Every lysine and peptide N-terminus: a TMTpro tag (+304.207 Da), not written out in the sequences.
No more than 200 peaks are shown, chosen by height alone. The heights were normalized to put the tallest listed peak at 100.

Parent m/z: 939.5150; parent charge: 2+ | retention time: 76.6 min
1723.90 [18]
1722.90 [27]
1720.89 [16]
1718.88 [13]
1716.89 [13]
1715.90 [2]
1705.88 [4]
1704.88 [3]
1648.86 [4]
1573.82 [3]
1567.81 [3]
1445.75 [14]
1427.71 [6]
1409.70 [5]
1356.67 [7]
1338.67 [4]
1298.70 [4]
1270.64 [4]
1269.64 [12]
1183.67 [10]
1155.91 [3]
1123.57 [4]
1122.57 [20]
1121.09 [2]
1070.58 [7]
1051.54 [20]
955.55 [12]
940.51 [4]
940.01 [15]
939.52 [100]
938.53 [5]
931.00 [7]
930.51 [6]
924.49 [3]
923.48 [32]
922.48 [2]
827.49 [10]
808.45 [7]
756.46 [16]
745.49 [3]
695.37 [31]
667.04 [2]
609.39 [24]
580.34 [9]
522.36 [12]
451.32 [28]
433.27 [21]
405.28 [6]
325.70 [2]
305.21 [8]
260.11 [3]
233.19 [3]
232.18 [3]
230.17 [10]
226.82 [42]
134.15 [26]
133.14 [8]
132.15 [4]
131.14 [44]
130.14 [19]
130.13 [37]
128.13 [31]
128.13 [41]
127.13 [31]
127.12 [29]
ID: QFDLDQAFSAK, near certain, 99%
Molecular formula: C73[13C]14H134N16[15N]4O25 | Calculated monoisotopic mass: 1877.0180 Da | Precursor mass error: -1.4 ppm | Explained intensity: 79% | Bond coverage: 10 of 10 | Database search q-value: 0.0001 | Precursor neutral mass: 1877.015 Da
Identified fragments: 451.32 -> y1; 522.36 -> y2; 609.39 -> y3; 756.46 -> y4; 827.49 -> y5; 955.55 -> y6; 1070.58 -> y7; 1183.67 -> y8; 1298.70 -> y9; 1445.75 -> y10; 433.27 -> b1; 580.34 -> b2; 695.37 -> b3; 808.45 -> b4; 923.48 -> b5; 1051.54 -> b6; 1122.57 -> b7; 1269.64 -> b8; 1356.67 -> b9; 1427.71 -> b10; 1338.67 -> b9-H2O; 1409.70 -> b10-H2O; 405.28 -> a1; 930.51 -> precursor-H2O^2; 931.00 -> precursor-NH3^2; 939.52 -> precursor^2; 305.21 -> tag ion; 127.12 -> reporter; 127.13 -> reporter; 128.13 -> reporter; 128.13 -> reporter; 130.13 -> reporter; 130.14 -> reporter; 131.14 -> reporter; 132.15 -> reporter; 133.14 -> reporter; 134.15 -> reporter; 924.49 -> b5 13C; 940.01 -> precursor^2 13C; 940.51 -> precursor^2 13C2; 1270.64 -> b8 13C

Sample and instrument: Cleaved with trypsin. The mass spectrometer used for acquisition was Orbitrap Fusion Lumos.